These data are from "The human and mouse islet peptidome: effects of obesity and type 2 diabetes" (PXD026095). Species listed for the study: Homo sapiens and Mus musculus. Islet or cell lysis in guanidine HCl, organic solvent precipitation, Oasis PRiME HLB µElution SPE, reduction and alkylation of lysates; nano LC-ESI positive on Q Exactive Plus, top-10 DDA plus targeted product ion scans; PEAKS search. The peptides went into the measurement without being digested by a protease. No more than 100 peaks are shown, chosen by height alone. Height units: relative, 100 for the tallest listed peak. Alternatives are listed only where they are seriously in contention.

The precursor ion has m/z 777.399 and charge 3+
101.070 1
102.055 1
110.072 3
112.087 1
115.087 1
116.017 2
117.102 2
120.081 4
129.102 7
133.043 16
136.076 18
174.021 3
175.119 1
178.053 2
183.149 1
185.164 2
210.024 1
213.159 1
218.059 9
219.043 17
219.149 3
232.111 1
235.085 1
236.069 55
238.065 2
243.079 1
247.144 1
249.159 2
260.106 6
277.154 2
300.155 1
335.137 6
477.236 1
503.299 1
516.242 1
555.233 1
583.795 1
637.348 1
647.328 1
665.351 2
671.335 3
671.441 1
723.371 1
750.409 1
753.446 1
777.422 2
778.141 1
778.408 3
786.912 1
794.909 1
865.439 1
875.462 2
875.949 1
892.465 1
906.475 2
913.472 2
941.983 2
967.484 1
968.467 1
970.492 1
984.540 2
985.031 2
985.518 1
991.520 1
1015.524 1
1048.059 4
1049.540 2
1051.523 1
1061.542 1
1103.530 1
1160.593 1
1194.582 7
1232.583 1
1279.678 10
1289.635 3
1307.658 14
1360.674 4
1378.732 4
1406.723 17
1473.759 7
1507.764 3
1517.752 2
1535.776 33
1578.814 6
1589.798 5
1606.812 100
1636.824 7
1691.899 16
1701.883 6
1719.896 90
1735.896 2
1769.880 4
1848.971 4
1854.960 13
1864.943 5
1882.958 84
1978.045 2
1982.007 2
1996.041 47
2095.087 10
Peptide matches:
1. FVKQHLC[Carbamidomethyl]GSHLVEALYLVC[Carbamidomethyl]G 0.99
Bonds covered: 13 of 19; Protein match: Insulin-2 (Ins2, P01326); Measured neutral mass: 2329.175 Da; Order not shown by the fragments: F1-V2, K3-Q4, H5-C7, S9-H10, C19-G20
Fragment annotation: Q immonium (101.070), E immonium (102.055), H immonium (110.072), F immonium (120.081), C(cam) immonium (133.043), Y immonium (136.076), int(LV-CO) (185.164), int(LV) (213.159), y2-H2O (218.059), a2 (219.149), int(VC[Carbamidomethyl]-CO) (232.111), y2 (236.069), b2 (247.144), int(LY-CO) (249.159), int(VC[Carbamidomethyl]) (260.106), int(LY) (277.154), int(VEA) (300.155), y3 (335.137), b8-NH3(2+) (477.236), b4 (503.299), b14-H2O(2+) (794.909), b7 (913.472), b16(2+) (941.983), b8 (970.492), b18(2+) (1048.059), b10 (1194.582), b11 (1307.658), a12 (1378.732), b12 (1406.723), b13-H2O (1517.752), b13 (1535.776), a14 (1578.814), b14-NH3 (1589.798), b14 (1606.812), a15 (1691.899), b15-H2O (1701.883), b15 (1719.896), a16 (1854.960), b16-H2O (1864.943), b16 (1882.958), b17-H2O (1978.045), b17 (1996.041)